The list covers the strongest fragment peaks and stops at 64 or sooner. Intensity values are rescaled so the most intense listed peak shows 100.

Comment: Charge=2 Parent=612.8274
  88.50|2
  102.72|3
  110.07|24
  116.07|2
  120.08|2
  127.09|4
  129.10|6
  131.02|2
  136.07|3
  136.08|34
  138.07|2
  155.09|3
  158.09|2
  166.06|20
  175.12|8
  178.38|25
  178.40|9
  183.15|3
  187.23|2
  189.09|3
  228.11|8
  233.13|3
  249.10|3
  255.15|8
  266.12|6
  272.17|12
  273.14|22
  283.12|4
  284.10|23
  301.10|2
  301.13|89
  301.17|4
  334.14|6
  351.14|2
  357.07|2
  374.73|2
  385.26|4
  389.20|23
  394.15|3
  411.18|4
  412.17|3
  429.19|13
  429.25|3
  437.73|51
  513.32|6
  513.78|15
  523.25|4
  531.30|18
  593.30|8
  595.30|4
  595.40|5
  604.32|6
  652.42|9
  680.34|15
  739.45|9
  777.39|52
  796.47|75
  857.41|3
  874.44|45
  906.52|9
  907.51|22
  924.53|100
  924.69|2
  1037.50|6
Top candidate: YHQGSGPILPR (99%)
Elemental formula: C55H85N17O15 | Matched intensity: 56% | From protein: Kallikrein-10 (KLK10, O43240) | Residues: 121-131 | Protein's organism: Homo sapiens | Residues the ladder does not order: P7-I8
Annotation:
  88.50|2 <?>
  102.72|3 <?>
  110.07|24 <immonium H>
  116.07|2 <?>
  120.08|2 <?>
  127.09|4 <?>
  129.10|6 <?>
  131.02|2 <?>
  136.07|3 <?>
  136.08|34 <immonium Y>
  138.07|2 <?>
  155.09|3 <?>
  158.09|2 <y1-NH3>
  166.06|20 <?>
  175.12|8 <y1>
  178.38|25 <?>
  178.40|9 <?>
  183.15|3 <?>
  187.23|2 <?>
  189.09|3 <?>
  228.11|8 <?>
  233.13|3 <?>
  249.10|3 <?>
  255.15|8 <y2-NH3>
  266.12|6 <int. HQ>
  272.17|12 <y2>
  273.14|22 <a2>
  283.12|4 <b2-H2O>
  284.10|23 <?>
  301.10|2 <?>
  301.13|89 <b2>
  301.17|4 <?>
  334.14|6 <?>
  351.14|2 <?>
  357.07|2 <?>
  374.73|2 <?>
  385.26|4 <y3>
  389.20|23 <?>
  394.15|3 <?>
  411.18|4 <b3-H2O>
  412.17|3 <b3-NH3>
  429.19|13 <b3>
  429.25|3 <?>
  437.73|51 <?>
  513.32|6 <?>
  513.78|15 <?>
  523.25|4 <?>
  531.30|18 <y10(2+)>
  593.30|8 <?>
  595.30|4 <?>
  595.40|5 <y5>
  604.32|6 <p-NH3(2+)>
  652.42|9 <y6>
  680.34|15 <?>
  739.45|9 <y7>
  777.39|52 <?>
  796.47|75 <y8>
  857.41|3 <?>
  874.44|45 <?>
  906.52|9 <y9-H2O>
  907.51|22 <y9-NH3>
  924.53|100 <y9>
  924.69|2 <?>
  1037.50|6 <?>
Probable second peptide in the scan: STYPPSGPTYR [z=2] - b2 189.09, y5 593.30, y6 680.34, y7 777.39, y8 874.44, y9 1037.50

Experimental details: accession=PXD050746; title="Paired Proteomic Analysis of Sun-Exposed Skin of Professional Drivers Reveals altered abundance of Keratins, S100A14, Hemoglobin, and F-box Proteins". The sample was prepared from Homo sapiens. The sample: material: facial skin (microdermabrasion sample). Digest: trypsin. Instrument: Orbitrap Fusion Lumos; fragmentation: HCD.